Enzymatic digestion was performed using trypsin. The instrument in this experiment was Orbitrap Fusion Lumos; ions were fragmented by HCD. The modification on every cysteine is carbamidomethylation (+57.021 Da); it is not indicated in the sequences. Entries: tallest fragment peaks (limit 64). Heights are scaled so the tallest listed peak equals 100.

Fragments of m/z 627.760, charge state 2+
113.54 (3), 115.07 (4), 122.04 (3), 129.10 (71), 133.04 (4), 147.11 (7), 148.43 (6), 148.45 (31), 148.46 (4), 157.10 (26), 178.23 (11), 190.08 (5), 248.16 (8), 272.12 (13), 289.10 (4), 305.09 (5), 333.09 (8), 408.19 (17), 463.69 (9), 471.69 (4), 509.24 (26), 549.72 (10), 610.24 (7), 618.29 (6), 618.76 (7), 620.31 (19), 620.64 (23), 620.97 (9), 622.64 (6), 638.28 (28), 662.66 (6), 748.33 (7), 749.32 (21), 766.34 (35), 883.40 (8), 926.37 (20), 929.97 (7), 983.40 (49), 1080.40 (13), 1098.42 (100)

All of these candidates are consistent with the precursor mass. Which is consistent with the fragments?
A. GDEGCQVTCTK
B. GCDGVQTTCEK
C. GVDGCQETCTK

GVDGCQETCTK, candidate C. In terms of matched b and y ions, the counts are 4 for A, 4 for B and 13 for C.

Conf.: very strong, 99%
Matched peaks: 147.11 -> y1 | 248.16 -> y2 | 408.19 -> y3 | 509.24 -> y4 | 638.28 -> y5 | 766.34 -> y6 | 926.37 -> y7 | 463.69 -> y7 2+ | 983.40 -> y8 | 1098.42 -> y9 | 549.72 -> y9 2+ | 157.10 -> b2 | 272.12 -> b3 | 748.33 -> y6-H2O | 749.32 -> y6-NH3 | 1080.40 -> y9-H2O | 129.10 -> a2 | 289.10 -> int CQ | 333.09 -> int DGC | 133.04 -> Imm-C(cam)